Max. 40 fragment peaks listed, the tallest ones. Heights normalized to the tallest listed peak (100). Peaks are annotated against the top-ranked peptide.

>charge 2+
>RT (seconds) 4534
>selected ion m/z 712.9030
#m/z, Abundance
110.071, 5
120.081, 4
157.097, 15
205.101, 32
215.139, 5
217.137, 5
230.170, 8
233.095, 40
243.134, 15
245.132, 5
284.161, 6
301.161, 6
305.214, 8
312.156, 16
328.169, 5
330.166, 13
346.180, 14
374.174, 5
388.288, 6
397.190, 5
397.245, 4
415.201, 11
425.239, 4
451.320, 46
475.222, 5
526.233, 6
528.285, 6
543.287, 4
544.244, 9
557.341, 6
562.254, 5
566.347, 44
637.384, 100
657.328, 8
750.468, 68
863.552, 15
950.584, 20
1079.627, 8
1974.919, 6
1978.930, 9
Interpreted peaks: 451.320 [y1], 566.347 [y2], 637.384 [y3], 750.468 [y4], 863.552 [y5], 950.584 [y6], 1079.627 [y7], 233.095 [b2], 346.180 [b3], 475.222 [b4], 562.254 [b5], 328.169 [b3-H2O], 544.244 [b5-H2O], 657.328 [b6-H2O], 205.101 [a2], 215.139 [int(LE-CO)], 217.137 [int(ML-CO)], 243.134 [int(LE)], 245.132 [int(ML)], 312.156 [int(LES-H2O)], 330.166 [int(LES)], 374.174 [int(MLE)], 305.214 [intact tag]
Hits:
1. TMLESLIADK[+304.2071], 99%
Mods: a TMTpro tag on K10 | Elemental formula: C56[13C]7H110N12[15N]2O20S | Monoisotopic mass: 1423.7917 Da | Precursor mass error: -0.2 ppm

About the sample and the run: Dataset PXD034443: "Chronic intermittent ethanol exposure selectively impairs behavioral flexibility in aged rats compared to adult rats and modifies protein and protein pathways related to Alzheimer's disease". This one is from Rattus norvegicus. Conditions of this sample: material: hippocampus; time: young adult (8 weeks old at start); tmt mix: ethanol gavage and water gavage rats; fraction: 23. Proteins were digested with trypsin. The instrument was Q Exactive HF.